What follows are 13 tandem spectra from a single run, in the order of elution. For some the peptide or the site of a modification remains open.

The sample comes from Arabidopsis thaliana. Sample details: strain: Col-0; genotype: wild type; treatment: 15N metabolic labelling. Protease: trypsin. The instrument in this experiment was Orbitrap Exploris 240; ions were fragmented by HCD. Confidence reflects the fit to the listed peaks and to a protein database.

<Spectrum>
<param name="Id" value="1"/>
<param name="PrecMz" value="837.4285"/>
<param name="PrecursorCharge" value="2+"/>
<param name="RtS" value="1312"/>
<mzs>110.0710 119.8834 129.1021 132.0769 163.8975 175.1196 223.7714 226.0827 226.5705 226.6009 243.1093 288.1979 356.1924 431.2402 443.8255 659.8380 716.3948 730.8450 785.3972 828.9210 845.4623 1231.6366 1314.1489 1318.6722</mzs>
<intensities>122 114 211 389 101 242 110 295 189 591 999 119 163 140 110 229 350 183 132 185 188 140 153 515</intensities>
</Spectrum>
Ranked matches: {"NQISEEEKATLQQR": 0.90}
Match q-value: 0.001 | Measured neutral mass: 1672.842 Da
Fragment matches:
y1+: 175.1196
b2-NH3+: 226.0827
b2+: 243.1093
b3+: 356.1924
y3+: 431.2402
y11++: 659.8380
y6+: 716.3948
p-NH3++: 828.9210
y10+: 1231.6366
y11+: 1318.6722

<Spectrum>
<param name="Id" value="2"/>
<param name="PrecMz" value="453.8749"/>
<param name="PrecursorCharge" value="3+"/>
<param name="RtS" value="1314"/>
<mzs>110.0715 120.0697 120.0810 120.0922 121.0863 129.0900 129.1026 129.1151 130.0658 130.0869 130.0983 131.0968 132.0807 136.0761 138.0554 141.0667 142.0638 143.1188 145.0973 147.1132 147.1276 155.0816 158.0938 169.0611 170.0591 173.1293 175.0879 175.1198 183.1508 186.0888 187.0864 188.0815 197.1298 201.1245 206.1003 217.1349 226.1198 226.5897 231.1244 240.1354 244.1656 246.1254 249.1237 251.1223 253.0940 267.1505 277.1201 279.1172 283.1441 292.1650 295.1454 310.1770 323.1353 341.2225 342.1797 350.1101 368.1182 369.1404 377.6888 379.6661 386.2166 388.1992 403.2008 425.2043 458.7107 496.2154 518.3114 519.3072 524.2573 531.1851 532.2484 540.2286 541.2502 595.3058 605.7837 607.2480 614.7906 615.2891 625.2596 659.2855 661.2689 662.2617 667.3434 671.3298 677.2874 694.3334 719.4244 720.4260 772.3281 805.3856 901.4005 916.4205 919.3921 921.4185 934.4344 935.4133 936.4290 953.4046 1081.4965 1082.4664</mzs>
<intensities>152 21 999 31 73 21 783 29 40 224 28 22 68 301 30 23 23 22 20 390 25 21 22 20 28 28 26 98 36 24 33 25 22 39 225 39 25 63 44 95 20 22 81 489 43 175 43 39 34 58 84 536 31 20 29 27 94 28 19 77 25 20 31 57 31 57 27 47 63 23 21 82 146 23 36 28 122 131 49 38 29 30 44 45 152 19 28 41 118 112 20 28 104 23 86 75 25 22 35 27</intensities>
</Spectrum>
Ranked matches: {"MFFEKHDDYK": 0.99}
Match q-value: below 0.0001 | Measured neutral mass: 1358.603 Da
Fragment matches:
imm. H: 110.0715
imm. F: 120.0810
imm. F 13C: 121.0863
y1-H2O+: 129.1026
y1-NH3+: 130.0869
imm. Y: 136.0761
y1+: 147.1132
int FE-CO: 249.1237
a2+: 251.1223
int HD: 253.0940
int FF-CO: 267.1505
int FE: 277.1201
b2+: 279.1172
y2-H2O+: 292.1650
int FF: 295.1454
y2+: 310.1770
int HDD: 368.1182
y6++: 403.2008
y3+: 425.2043
y7-H2O++: 458.7107
int KHDD: 496.2154
int HDDY: 531.1851
y8-H2O++: 532.2484
y4+: 540.2286
y8++: 541.2502
y9-H2O++: 605.7837
b9++: 607.2480
y9++: 614.7906
y9++ 13C: 615.2891
y5-H2O+: 659.2855
y5+: 677.2874
y6+: 805.3856
y7-H2O+: 916.4205
y7+: 934.4344
b7+: 935.4133
y8+: 1081.4965

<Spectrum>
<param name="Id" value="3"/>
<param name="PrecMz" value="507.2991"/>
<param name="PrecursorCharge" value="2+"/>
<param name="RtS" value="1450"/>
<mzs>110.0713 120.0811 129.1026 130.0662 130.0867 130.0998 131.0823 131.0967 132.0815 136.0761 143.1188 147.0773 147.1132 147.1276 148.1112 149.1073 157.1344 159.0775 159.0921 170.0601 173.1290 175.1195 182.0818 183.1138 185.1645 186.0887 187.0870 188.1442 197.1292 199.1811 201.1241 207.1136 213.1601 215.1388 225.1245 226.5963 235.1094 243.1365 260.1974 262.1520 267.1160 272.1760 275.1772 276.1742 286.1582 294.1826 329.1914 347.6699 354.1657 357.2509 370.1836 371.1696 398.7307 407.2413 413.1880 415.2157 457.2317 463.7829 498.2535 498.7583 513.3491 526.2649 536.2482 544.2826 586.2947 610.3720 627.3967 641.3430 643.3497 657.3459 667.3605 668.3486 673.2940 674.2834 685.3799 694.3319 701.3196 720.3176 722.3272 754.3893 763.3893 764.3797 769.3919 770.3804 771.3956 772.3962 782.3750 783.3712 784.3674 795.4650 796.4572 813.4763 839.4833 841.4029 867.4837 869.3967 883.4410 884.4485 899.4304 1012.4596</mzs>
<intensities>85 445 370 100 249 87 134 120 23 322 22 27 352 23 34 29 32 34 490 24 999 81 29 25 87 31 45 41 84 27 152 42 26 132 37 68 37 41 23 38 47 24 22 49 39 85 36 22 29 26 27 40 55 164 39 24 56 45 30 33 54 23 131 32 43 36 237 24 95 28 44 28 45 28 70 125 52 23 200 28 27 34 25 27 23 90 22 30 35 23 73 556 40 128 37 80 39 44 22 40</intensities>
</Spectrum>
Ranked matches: {"SLWNRPLK": 0.99}
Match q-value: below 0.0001 | Measured neutral mass: 1012.584 Da
Fragment matches:
y1-H2O+: 129.1026
y1-NH3+: 130.0867
y1+: 147.1132
imm. W: 159.0921
a2+: 173.1290
b2-H2O+: 183.1138
b2+: 201.1241
y2+: 260.1974
y3+: 357.2509
y6-NH3++: 398.7307
y6++: 407.2413
int WNR: 457.2317
y7++: 463.7829
y4+: 513.3491
y5-NH3+: 610.3720
y5+: 627.3967
b5+: 657.3459
y6+: 813.4763
b7+: 867.4837

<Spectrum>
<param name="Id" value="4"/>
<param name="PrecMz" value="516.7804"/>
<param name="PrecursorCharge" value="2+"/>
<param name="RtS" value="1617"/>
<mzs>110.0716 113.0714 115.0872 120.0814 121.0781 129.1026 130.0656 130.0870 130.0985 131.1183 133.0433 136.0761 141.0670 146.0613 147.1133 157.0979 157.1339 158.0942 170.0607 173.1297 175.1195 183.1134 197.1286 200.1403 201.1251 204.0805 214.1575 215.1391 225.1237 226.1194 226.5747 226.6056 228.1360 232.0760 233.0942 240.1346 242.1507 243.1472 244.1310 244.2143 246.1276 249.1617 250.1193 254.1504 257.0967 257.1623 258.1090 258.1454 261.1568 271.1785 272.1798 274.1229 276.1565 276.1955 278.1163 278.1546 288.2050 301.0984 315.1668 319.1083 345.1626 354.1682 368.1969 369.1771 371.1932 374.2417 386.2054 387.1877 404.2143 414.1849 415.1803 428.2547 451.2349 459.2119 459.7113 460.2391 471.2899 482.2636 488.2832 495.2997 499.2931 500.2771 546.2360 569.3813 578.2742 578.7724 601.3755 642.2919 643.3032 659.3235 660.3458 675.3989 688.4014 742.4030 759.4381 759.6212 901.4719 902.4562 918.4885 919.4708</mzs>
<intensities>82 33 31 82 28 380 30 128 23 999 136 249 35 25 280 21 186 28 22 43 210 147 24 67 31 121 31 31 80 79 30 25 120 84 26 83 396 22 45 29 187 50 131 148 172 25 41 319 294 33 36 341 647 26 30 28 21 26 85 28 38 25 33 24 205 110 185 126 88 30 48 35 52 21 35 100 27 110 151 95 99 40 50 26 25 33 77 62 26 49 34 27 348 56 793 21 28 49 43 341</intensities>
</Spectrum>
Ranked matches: {"LC(cam)ASLNINK": 0.99}
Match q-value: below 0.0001 | Protein match: Protein THYLAKOID FORMATION 1, chloroplastic (THF1, Q9SKT0) | Residues: 225-233 | Taxon: Arabidopsis thaliana | Measured neutral mass: 1031.546 Da
Fragment matches:
y1-H2O+: 129.1026
y1-NH3+: 130.0870
imm. C(cam): 133.0433
y1+: 147.1133
y2-H2O+: 243.1472
y2-NH3+: 244.1310
a2+: 246.1276
y2+: 261.1568
b2+: 274.1229
int C(cam)AS-H2O: 301.0984
int SLN: 315.1668
int C(cam)AS: 319.1083
b3+: 345.1626
y3+: 374.2417
int ASLN: 386.2054
b4-H2O+: 414.1849
int SLNI: 428.2547
y8-H2O++: 451.2349
y8++: 460.2391
y4+: 488.2832
y5+: 601.3755
b6-NH3+: 642.2919
b6+: 659.3235
y6+: 688.4014
y7+: 759.4381
y8+: 919.4708

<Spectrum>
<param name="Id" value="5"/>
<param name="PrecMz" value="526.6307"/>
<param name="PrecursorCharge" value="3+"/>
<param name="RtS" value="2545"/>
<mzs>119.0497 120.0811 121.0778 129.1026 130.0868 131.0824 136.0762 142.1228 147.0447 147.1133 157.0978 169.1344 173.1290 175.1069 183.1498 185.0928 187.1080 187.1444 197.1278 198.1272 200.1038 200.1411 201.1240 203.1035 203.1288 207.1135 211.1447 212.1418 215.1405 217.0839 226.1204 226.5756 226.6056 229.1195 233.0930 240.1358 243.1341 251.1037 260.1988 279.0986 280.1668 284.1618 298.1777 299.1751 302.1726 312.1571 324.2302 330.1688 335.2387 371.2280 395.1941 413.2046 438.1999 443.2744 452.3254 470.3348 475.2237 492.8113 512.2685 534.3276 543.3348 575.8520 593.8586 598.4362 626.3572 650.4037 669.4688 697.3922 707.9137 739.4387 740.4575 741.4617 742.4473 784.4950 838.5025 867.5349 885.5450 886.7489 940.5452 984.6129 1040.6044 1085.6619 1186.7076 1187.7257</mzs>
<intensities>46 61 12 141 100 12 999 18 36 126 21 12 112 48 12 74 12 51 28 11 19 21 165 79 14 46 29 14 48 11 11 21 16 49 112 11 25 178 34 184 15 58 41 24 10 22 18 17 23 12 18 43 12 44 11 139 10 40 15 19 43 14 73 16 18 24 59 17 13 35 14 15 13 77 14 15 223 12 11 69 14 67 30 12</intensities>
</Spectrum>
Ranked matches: {"YDITTVTDAKPLIK": 0.99}
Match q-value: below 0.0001 | Measured neutral mass: 1576.870 Da
Fragment matches:
y1-H2O+: 129.1026
y1-NH3+: 130.0868
imm. Y: 136.0762
y1+: 147.1133
int TV-CO: 173.1290
int TT-CO: 175.1069
int PL-CO: 183.1498
int TT-H2O: 185.0928
y3++: 187.1444
int IT-H2O: 197.1278
int AK: 200.1411
int TV: 201.1240
int TT: 203.1035
int PL: 211.1447
int IT: 215.1405
int TD: 217.0839
int DI: 229.1195
a2+: 251.1037
y2+: 260.1988
b2+: 279.0986
int TTV-H2O: 284.1618
int TTV: 302.1726
int DIT-H2O: 312.1571
int PLI: 324.2302
int DIT: 330.1688
y6++: 335.2387
y8++: 443.2744
y4-H2O+: 452.3254
y4+: 470.3348
b4-H2O+: 475.2237
y9++: 492.8113
y10-H2O++: 534.3276
y10++: 543.3348
y11++: 593.8586
y5+: 598.4362
y12++: 650.4037
y6+: 669.4688
y13++: 707.9137
y7+: 784.4950
y8-H2O+: 867.5349
y8+: 885.5450
y9+: 984.6129
y10+: 1085.6619
y11+: 1186.7076

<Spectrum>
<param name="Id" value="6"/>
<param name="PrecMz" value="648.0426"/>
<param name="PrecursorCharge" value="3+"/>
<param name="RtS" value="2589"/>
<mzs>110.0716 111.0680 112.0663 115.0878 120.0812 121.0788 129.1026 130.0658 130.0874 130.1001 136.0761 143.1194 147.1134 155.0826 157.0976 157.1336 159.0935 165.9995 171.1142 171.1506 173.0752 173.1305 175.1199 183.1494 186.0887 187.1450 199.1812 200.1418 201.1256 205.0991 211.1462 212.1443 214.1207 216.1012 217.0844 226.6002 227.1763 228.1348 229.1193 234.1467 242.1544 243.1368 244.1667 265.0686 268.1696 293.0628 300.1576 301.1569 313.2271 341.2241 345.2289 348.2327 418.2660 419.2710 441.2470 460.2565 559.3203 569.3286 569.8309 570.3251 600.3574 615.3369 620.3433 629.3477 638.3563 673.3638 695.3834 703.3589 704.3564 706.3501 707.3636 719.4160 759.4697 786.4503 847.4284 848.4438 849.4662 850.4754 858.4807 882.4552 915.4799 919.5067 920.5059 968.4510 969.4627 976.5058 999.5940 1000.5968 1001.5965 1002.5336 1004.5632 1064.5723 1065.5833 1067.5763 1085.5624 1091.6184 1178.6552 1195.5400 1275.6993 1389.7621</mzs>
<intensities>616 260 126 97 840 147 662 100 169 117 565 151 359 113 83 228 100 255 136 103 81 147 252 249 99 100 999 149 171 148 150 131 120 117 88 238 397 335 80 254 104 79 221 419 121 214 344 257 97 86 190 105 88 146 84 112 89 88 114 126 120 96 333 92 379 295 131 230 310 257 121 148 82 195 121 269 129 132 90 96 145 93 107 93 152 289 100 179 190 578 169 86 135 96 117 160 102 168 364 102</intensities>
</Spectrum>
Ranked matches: {"ILAGVVNPSSGTVFVEKPK": 0.90}
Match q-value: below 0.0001 | Measured neutral mass: 1941.106 Da
Fragment matches:
imm. F: 120.0812
y1-H2O+: 129.1026
y1-NH3+: 130.0874
y1+: 147.1134
a2+: 199.1812
b2+: 227.1763
int AGV: 228.1348
y4-H2O++: 242.1544
y2+: 244.1667
int LAGV: 341.2241
y12-H2O++: 629.3477
y12++: 638.3563
y13++: 695.3834
y17-H2O++: 849.4662
y17++: 858.4807
b10-H2O+: 920.5059
y9+: 1004.5632
y10+: 1091.6184
y11+: 1178.6552
y12+: 1275.6993
y13+: 1389.7621

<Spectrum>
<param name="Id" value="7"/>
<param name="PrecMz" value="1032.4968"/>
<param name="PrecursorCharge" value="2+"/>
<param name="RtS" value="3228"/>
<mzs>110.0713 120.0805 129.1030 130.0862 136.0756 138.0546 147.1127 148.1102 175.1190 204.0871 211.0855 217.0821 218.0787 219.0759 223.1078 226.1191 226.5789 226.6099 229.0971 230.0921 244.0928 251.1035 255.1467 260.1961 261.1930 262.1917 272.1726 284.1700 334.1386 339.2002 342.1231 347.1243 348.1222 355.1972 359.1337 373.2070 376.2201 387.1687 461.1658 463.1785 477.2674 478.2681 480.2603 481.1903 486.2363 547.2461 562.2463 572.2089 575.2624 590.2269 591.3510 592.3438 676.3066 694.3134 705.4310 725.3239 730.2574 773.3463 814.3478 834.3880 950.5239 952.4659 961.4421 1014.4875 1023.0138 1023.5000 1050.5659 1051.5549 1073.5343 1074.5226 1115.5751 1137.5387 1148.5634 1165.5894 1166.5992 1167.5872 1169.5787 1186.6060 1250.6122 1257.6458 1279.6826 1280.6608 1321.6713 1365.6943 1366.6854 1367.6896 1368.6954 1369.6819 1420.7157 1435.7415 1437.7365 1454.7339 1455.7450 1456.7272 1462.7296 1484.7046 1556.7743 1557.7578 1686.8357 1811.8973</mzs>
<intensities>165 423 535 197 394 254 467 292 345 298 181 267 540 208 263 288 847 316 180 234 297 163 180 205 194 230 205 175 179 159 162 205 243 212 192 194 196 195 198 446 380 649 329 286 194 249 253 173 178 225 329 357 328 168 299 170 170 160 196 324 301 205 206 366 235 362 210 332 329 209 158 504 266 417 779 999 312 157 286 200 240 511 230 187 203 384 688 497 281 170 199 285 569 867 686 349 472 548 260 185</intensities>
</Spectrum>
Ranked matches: {"SYTEVYALGQYISM(ox)SAHK": 0.99}
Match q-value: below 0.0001 | Protein match: Large ribosomal subunit protein uL22c (rpl22, P56795) | Residues: 9-26 | Taxon: Arabidopsis thaliana | Measured neutral mass: 2062.979 Da
Fragment matches:
imm. H: 110.0713
y1-H2O+: 129.1030
y1-NH3+: 130.0862
imm. Y: 136.0756
y1+: 147.1127
a2+: 223.1078
b2+: 251.1035
y2+: 284.1700
b3-H2O+: 334.1386
b4-H2O+: 463.1785
b4+: 481.1903
b5-H2O+: 562.2463
y6+: 676.3066
b6-H2O+: 725.3239
b7+: 814.3478
y8+: 952.4659
p-H2O++: 1023.5000
y10-CH4SO+: 1073.5343
y10+: 1137.5387
y11+: 1250.6122
y12+: 1321.6713
y13-CH4SO+: 1420.7157
y13+: 1484.7046

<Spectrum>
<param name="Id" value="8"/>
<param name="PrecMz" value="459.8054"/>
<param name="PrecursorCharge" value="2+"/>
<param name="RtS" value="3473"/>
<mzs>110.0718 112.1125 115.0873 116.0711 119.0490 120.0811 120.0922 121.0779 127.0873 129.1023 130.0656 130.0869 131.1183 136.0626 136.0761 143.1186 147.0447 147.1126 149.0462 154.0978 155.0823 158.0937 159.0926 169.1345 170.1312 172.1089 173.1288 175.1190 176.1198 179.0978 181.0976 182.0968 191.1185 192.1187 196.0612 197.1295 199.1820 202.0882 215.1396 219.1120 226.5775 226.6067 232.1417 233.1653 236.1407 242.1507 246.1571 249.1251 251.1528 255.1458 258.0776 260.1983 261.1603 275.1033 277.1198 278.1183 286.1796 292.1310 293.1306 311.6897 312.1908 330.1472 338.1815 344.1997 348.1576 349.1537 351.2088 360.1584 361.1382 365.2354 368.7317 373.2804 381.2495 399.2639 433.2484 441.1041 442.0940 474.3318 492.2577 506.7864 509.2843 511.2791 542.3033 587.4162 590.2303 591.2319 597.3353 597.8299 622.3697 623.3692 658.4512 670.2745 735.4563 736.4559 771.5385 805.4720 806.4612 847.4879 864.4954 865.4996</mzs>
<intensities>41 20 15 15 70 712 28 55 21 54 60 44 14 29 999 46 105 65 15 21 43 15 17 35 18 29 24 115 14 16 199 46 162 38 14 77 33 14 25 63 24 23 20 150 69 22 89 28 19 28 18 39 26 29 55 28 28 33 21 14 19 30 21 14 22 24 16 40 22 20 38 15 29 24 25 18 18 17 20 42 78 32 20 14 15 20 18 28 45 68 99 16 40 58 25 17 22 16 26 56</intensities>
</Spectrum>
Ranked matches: {"FLALTLIK": 0.99}
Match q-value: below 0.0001 | Measured neutral mass: 917.596 Da
Fragment matches:
imm. F: 120.0811
y1-H2O+: 129.1023
y1-NH3+: 130.0869
y1+: 147.1126
a2+: 233.1653
y2+: 260.1983
b2+: 261.1603
int ALT: 286.1796
y3+: 373.2804
int LALT: 399.2639
y4+: 474.3318
y5+: 587.4162
y6+: 658.4512
y7+: 771.5385

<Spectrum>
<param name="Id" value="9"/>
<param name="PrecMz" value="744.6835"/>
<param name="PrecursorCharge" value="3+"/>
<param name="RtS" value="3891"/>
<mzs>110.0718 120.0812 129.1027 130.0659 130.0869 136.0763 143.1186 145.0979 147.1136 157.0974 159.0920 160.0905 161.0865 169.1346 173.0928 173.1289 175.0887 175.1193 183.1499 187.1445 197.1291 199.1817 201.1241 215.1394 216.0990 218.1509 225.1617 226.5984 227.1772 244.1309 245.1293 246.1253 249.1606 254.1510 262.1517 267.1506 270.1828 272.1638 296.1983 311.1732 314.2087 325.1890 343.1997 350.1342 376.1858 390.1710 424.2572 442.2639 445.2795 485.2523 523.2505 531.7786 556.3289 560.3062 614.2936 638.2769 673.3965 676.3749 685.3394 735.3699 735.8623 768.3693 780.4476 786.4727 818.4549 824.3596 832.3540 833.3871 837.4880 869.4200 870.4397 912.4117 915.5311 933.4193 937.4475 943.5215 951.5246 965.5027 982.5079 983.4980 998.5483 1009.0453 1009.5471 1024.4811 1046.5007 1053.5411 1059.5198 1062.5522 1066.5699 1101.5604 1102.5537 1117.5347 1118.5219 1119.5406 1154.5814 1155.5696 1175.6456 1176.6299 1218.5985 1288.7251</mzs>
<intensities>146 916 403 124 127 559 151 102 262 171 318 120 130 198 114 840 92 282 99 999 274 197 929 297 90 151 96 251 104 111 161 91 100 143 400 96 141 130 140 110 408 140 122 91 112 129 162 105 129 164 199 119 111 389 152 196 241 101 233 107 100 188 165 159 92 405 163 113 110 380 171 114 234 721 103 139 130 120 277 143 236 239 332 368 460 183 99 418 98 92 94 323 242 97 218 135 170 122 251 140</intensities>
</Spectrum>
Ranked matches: {"DKLINDYNTMSIWDFNDK": 0.90}
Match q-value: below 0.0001 | Measured neutral mass: 2231.029 Da
Fragment matches:
imm. F: 120.0812
y1-H2O+: 129.1027
y1-NH3+: 130.0869
imm. Y: 136.0763
y1+: 147.1136
imm. W: 159.0920
b2+: 244.1309
y3+: 376.1858
y4+: 523.2505
y5+: 638.2769
y6+: 824.3596
y7+: 937.4475
y8+: 1024.4811
b9-H2O+: 1059.5198

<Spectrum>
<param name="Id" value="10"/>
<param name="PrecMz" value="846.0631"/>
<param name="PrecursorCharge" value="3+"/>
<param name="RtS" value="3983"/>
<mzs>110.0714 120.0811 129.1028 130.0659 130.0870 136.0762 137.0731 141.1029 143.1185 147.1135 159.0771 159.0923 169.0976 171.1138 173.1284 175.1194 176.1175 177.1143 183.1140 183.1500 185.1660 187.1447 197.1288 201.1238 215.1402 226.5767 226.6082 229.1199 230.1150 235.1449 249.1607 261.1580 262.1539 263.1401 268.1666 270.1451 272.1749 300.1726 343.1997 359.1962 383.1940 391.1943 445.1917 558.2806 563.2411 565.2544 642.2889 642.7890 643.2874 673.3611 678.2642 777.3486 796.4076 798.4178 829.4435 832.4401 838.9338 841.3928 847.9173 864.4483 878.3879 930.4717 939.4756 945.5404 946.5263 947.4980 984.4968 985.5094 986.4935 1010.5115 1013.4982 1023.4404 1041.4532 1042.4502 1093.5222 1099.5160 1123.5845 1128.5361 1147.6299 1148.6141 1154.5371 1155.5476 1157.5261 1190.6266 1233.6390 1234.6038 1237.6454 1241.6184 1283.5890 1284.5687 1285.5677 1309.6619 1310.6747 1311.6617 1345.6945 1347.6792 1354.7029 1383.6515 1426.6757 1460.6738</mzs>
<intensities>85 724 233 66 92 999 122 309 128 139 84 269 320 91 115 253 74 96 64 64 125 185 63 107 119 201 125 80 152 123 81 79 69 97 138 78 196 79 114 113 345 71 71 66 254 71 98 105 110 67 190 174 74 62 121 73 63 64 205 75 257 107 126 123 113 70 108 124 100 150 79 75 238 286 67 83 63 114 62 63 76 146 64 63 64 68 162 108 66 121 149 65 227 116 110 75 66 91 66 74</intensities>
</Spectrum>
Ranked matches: {"VYWKDEGFEEVLYTVDGDESR": 0.99}
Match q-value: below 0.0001 | Measured neutral mass: 2535.167 Da
Fragment matches:
imm. F: 120.0811
imm. Y: 136.0762
imm. W: 159.0923
y1+: 175.1194
a2+: 235.1449
y2+: 262.1539
b2+: 263.1401
y3+: 391.1943
y5+: 563.2411
b10++: 642.2889
b10++ 13C: 642.7890
b10++ 13C2: 643.2874
y6+: 678.2642
y7+: 777.3486
b7+: 878.3879
y9-H2O+: 1023.4404
y9+: 1041.4532
y9+ 13C: 1042.4502
b9+: 1154.5371

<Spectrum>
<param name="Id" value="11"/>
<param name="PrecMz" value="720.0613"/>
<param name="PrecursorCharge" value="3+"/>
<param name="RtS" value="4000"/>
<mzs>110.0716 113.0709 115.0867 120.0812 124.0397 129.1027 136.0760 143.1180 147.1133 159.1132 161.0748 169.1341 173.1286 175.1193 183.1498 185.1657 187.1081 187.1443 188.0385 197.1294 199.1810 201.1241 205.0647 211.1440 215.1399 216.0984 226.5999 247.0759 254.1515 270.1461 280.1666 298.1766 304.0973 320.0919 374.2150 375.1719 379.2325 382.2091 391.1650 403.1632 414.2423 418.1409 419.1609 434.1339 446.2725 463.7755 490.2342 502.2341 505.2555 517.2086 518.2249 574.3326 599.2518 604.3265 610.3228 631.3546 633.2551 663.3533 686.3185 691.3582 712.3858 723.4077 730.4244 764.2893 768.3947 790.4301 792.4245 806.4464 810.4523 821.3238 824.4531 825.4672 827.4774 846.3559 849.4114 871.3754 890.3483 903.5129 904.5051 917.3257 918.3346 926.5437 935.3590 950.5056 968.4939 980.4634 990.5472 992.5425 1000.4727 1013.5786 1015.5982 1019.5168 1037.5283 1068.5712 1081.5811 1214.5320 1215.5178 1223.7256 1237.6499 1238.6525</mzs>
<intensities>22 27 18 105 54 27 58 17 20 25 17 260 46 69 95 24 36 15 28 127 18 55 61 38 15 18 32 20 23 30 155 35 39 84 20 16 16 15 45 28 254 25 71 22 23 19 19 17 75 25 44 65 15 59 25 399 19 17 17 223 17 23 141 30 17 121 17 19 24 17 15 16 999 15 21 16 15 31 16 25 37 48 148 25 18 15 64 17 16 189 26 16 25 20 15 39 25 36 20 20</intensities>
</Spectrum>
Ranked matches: {"LSSPPQLTGSSISLVSVMQAR": 0.99}
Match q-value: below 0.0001 | Measured neutral mass: 2157.162 Da
Fragment matches:
a2+: 173.1286
y1+: 175.1193
b2+: 201.1241
b3-H2O+: 270.1461
y3+: 374.2150
y4+: 505.2555
y5+: 604.3265
b6+: 610.3228
y6+: 691.3582
b7+: 723.4077
y7+: 790.4301
b8-H2O+: 806.4464
b8+: 824.4531
y8+: 903.5129
b10-H2O+: 950.5056
y9+: 990.5472
b11-H2O+: 1037.5283
b13-H2O+: 1237.6499
b13-H2O+ 13C: 1238.6525

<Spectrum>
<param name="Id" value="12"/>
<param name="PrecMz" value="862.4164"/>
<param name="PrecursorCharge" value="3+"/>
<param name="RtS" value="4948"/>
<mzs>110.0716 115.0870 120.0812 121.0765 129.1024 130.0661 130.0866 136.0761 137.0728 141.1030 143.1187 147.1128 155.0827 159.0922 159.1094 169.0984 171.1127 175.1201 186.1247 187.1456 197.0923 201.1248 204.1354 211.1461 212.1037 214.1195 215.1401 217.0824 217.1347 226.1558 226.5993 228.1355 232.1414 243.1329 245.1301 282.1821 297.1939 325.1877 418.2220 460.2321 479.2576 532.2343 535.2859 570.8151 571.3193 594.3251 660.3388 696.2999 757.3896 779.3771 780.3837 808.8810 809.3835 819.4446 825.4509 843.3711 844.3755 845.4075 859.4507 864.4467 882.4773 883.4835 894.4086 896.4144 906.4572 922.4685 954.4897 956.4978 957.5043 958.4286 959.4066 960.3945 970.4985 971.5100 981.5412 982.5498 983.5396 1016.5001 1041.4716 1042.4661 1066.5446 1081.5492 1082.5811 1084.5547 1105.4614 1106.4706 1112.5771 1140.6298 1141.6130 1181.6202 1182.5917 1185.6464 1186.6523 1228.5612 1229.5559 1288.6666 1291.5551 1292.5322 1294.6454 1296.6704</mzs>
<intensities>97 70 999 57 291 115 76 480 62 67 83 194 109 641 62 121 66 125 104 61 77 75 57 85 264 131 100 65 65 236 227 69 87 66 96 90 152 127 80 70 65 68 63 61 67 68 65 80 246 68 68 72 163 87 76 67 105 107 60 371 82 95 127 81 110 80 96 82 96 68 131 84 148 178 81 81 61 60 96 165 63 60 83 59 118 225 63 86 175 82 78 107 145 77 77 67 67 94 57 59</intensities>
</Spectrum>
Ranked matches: {"VNPKPDVGYPGGLWFDFM(ox)MWGR": 0.55, "VNPKPDVGYPGGLWFDFMM(ox)WGR": 0.35}
Measured neutral mass: 2584.227 Da
Fragment matches for the leading candidate:
imm. F: 120.0812
imm. Y: 136.0761
imm. W: 159.0922
y1+: 175.1201
a2+: 186.1247
b2-NH3+: 197.0923
int PGG: 212.1037
b2+: 214.1195
int GGL: 228.1355
y2+: 232.1414
int PGGL: 325.1877
y3+: 418.2220
y4-NH3+: 532.2343
int PKPDVG: 594.3251
y5+: 696.2999
y6+: 843.3711
b9+: 970.4985
b9+ 13C: 971.5100
y8-CH4SO+: 1041.4716
y8+: 1105.4614
y9+: 1291.5551

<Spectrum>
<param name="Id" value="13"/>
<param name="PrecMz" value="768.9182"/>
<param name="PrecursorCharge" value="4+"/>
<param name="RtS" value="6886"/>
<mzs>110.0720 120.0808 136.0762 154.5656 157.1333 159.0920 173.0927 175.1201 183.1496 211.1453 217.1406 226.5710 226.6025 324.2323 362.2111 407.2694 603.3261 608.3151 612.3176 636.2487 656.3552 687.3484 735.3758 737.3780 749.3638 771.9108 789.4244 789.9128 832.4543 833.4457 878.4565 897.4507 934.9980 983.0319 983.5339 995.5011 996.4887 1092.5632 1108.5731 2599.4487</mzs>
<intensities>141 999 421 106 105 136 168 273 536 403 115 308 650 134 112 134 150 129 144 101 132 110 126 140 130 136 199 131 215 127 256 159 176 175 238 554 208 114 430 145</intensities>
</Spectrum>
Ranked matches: {"FYSLHTFVLPLLTAVFMLM(ox)HFLM(ox)IR": 0.80, "FYSLHTFVLPLLTAVFM(ox)LMHFLM(ox)IR": 0.10}
Protein match: Cytochrome b6 (petB, P56773) | Residues: 183-207 | Taxon: Arabidopsis thaliana | Measured neutral mass: 3071.644 Da
Fragment matches for the leading candidate:
imm. H: 110.0720
imm. F: 120.0808
imm. Y: 136.0762
int TA: 173.0927
y1+: 175.1201
int LP-CO: 183.1496
int LP: 211.1453
b10++: 603.3261
y9++: 612.3176
y11++: 735.3758
b6+: 749.3638
y6+: 832.4543
y16++: 983.0319
y16++ 13C: 983.5339
b8+: 995.5011
y8+: 1092.5632
b9+: 1108.5731